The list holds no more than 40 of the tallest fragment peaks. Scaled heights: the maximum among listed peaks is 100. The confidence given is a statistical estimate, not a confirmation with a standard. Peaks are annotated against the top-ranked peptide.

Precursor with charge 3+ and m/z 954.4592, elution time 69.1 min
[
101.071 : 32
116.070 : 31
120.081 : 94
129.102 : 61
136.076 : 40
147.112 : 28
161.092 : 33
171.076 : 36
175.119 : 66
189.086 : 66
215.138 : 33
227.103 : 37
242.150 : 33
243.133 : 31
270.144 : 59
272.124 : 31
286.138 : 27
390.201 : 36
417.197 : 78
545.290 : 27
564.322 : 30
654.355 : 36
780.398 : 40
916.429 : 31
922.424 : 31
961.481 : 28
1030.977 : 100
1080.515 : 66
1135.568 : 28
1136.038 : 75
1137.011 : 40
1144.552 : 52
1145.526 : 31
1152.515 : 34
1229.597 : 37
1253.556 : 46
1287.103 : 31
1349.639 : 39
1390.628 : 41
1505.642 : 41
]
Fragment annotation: y1 (175.119); y4 (564.322); y7 (922.424); y9 (1152.515); y10 (1253.556); y11 (1390.628); y12 (1505.642); y15++ (916.429); y17++ (1030.977); y18++ (1080.515); y19++ (1144.552); y21++ (1229.597); y22++ (1287.103); b2 (189.086); y19-NH3++ (1136.038); b2-H2O (171.076); b3-H2O (270.144); a2 (161.092); internal-EL-CO (215.138); internal-LQ (242.150); internal-EL (243.133); internal-VDG (272.124); internal-DGL (286.138); internal-ELF (390.201); immonium Q (101.071); immonium F (120.081)
Top hit: STVDGLQVTQLNVDHTTENEDELFR selected as M+1
Reliability: probable
Other contenders: none
Mods: none | Theoretical neutral mass: 2859.3523 Da | Protein: TGF-beta-activated kinase 1 and MAP3K7-binding protein 1 (TAB1, Q15750) | Location: 193-217 | Protein's organism: Homo sapiens

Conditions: Source species: Homo sapiens. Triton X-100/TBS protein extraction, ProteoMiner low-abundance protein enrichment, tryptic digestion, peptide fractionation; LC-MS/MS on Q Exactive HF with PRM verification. Conditions of this sample: material: liver tissue; method: LC-MS/MS, Q Exactive HF. The enzyme used for digestion was trypsin. These are HCD spectra.